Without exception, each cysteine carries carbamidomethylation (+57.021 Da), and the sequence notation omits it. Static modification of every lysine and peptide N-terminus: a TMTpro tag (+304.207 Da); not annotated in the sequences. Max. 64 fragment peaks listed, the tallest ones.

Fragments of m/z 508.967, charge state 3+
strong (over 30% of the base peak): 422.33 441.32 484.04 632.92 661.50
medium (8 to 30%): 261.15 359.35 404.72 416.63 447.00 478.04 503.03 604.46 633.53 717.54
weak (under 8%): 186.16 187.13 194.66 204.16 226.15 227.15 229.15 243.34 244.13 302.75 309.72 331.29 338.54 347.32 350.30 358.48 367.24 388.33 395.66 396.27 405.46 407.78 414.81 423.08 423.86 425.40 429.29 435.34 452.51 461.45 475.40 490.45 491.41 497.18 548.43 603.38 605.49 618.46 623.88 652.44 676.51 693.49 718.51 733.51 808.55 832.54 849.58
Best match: VAELDKGQG (99%)
Modified residues: only the fixed ones
Molecular formula: C54[13C]14H115N13[15N]4O21
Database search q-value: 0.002
Protein: Chaperonin GroEL (groL, A0A5P2ART4)
Location: 469-477
Organism: Streptomyces venezuelae
Specificity: one end was not made by the enzyme
Residues whose order the peaks leave open: V1-A2, Q8-G9
Peak assignments:
186.16 → y2-H2O+
204.16 → y2+
244.13 → y3-NH3+
261.15 → y3+
347.32 → y4++
359.35 → b4++
404.72 → y5++
416.63 → b5++
461.45 → y6++
475.40 → b2+
503.03 → prec-H2O+++
604.46 → b3+
605.49 → b3+ isotope
632.92 → b6++
652.44 → b7-H2O++
661.50 → b7++
693.49 → y4+
717.54 → b4+
718.51 → b4+ isotope
808.55 → y5+
832.54 → b5+

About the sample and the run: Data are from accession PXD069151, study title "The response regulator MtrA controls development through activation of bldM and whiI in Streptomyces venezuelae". Sample from Streptomyces venezuelae. Sample conditions: strain: NRRL B-65442; material: mycelium from agar colonies; time: 5 days; mixed channels: wild type and mtrA deletion, each on MYM agar and R2YE agar; genome: NZ_CP018074.1. The proteins were cleaved with trypsin. Peptides were fragmented with CID and the spectra were recorded on Orbitrap Eclipse. Expect fragment mass errors of up to 0.5 m/z.